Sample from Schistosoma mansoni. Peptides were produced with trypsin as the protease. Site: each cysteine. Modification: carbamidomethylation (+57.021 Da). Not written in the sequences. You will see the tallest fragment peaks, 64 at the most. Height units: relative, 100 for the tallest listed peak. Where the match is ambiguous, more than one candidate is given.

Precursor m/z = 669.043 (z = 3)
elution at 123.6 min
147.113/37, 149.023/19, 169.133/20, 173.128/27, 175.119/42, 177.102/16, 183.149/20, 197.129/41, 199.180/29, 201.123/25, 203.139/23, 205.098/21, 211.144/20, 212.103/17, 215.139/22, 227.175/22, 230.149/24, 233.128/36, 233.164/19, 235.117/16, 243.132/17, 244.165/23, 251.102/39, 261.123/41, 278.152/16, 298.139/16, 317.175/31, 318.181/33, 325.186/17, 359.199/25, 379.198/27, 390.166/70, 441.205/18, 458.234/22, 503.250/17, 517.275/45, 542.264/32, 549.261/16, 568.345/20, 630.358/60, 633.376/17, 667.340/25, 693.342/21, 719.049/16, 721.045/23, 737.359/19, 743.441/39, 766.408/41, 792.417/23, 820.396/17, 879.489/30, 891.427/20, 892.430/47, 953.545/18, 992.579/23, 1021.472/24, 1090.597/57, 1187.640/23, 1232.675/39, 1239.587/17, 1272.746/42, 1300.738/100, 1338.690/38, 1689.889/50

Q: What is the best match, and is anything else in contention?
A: TKNNPVVTVHPLPYELIA
How sure: high
Lower-ranked matches: -

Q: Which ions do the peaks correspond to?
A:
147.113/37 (?), 149.023/19 (?), 169.133/20 (?), 173.128/27 (?), 175.119/42 (?), 177.102/16 (?), 183.149/20 (?), 197.129/41 (?), 199.180/29 (?), 201.123/25 (?), 203.139/23 (y2), 205.098/21 (?), 211.144/20 (?), 212.103/17 (?), 215.139/22 (?), 227.175/22 (?), 230.149/24 (b2), 233.128/36 (?), 233.164/19 (?), 235.117/16 (?), 243.132/17 (?), 244.165/23 (?), 251.102/39 (?), 261.123/41 (?), 278.152/16 (?), 298.139/16 (?), 317.175/31 (?), 318.181/33 (?), 325.186/17 (?), 359.199/25 (?), 379.198/27 (?), 390.166/70 (int(PYE)), 441.205/18 (b4-NH3), 458.234/22 (b4), 503.250/17 (int(LPYE)), 517.275/45 (?), 542.264/32 (?), 549.261/16 (?), 568.345/20 (?), 630.358/60 (?), 633.376/17 (?), 667.340/25 (?), 693.342/21 (?), 719.049/16 (?), 721.045/23 (?), 737.359/19 (?), 743.441/39 (?), 766.408/41 (?), 792.417/23 (?), 820.396/17 (?), 879.489/30 (y16-H2O++), 891.427/20 (?), 892.430/47 (?), 953.545/18 (b9), 992.579/23 (?), 1021.472/24 (?), 1090.597/57 (b10), 1187.640/23 (b11), 1232.675/39 (?), 1239.587/17 (?), 1272.746/42 (a12), 1300.738/100 (b12), 1338.690/38 (?), 1689.889/50 (b15)